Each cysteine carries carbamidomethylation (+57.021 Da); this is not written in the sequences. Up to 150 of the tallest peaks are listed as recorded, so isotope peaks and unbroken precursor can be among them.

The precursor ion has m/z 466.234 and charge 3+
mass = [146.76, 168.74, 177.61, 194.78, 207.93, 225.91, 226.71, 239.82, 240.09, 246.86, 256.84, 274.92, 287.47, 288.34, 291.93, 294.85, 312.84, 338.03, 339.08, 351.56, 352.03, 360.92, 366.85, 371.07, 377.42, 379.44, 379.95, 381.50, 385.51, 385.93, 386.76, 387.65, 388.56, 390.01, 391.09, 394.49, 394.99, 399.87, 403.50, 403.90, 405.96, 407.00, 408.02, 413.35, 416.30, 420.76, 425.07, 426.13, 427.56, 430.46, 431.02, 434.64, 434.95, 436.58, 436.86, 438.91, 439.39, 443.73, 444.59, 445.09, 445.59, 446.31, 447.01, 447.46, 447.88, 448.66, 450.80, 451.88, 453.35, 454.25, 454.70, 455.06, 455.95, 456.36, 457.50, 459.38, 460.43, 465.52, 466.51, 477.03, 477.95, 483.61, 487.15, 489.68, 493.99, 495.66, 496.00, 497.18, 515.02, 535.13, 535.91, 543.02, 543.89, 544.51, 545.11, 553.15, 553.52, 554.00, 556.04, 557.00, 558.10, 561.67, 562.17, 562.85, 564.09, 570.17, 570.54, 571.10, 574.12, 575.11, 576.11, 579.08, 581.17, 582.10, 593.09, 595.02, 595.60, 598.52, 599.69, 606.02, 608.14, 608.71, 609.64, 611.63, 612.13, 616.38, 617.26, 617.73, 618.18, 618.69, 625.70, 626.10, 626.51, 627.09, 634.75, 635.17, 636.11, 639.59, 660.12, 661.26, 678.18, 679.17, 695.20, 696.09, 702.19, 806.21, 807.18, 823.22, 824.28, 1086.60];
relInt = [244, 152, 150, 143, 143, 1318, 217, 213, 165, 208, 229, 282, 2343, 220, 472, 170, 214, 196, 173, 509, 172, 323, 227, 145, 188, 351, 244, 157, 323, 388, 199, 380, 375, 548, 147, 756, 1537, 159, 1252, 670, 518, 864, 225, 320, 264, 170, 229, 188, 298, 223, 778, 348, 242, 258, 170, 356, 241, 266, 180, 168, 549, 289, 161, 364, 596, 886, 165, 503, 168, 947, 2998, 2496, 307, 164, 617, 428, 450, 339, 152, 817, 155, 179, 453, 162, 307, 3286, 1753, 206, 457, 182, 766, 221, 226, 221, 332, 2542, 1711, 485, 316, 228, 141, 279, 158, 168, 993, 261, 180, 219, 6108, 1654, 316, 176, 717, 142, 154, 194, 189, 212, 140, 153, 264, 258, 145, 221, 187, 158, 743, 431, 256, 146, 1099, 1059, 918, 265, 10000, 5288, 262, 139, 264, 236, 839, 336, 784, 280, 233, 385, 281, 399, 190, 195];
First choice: KYDSSNKPAMQK
Conf.: 0.99
PTMs: none
Matched intensity: 38%
Neutral mass: 1395.680 Da
Identified fragments: 634.75 (y11 2+), 574.12 (y5), 495.66 (y9 2+), 287.47 (y5 2+), 553.52 (y10 2+), 575.11 (y5 13C), 403.50 (b7-NH3 2+ or b7-H2O 2+), 625.70 (b11 2+ or y11-H2O 2+), 564.09 (b5-NH3), 407.00 (b3), 477.03 (y4), 695.20 (b6), 581.17 (b5), 291.93 (b2), 823.22 (b7), 493.99 (b4), 696.09 (b6 13C), 702.19 (y6), 408.02 (b3 13C), 824.28 (b7 13C), 477.95 (y4 13C), 582.10 (b5 13C)

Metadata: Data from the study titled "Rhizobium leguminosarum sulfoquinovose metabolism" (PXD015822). The sample was taken from Rhizobium cf. leguminosarum. Conditions of this sample: material: whole cell lysate; treatment: sulfoquinovose. Peptides were produced with trypsin as the protease. Peptides were fragmented with CID and the spectra were recorded on LTQ Orbitrap Elite. MS2 resolution: low (0.5 m/z tolerance).